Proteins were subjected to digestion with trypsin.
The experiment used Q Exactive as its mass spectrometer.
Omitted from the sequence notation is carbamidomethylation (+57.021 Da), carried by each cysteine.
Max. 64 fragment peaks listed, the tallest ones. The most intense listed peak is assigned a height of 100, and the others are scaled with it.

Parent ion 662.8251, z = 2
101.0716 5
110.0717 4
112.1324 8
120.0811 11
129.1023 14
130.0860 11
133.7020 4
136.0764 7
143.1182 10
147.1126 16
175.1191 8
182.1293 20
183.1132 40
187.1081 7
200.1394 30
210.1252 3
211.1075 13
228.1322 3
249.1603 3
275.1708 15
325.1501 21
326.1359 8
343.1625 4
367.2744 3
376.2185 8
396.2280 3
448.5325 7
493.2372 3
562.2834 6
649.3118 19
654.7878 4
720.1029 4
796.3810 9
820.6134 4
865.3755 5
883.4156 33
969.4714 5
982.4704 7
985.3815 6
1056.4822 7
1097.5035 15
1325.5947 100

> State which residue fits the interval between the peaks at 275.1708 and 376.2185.
The spacing of 101.0477 matches threonine (T), whose residue mass is 101.0477.

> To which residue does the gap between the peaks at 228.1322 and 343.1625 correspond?
The observed gap, 115.0303, agrees with the residue mass of aspartate (D), 115.0269.

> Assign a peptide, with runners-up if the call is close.
QVDVSFSGETGAK (prob. 0.99)

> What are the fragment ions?
883.42 y(9), 200.14 a(2), 325.15 b(3)-H2O, 649.31 y(7), 147.11 y(1), 275.17 y(3), 1097.50 y(11), 129.10 y(1)-H2O, 211.11 b(2)-NH3, 120.08 immonium F, 130.09 y(1)-NH3, 796.38 y(8), 376.22 y(4), 326.14 b(3)-NH3, 187.11 internal-VS, 982.47 y(10), 562.28 y(6), 101.07 a(1), 343.16 b(3), 210.13 b(2)-H2O, 228.13 b(2)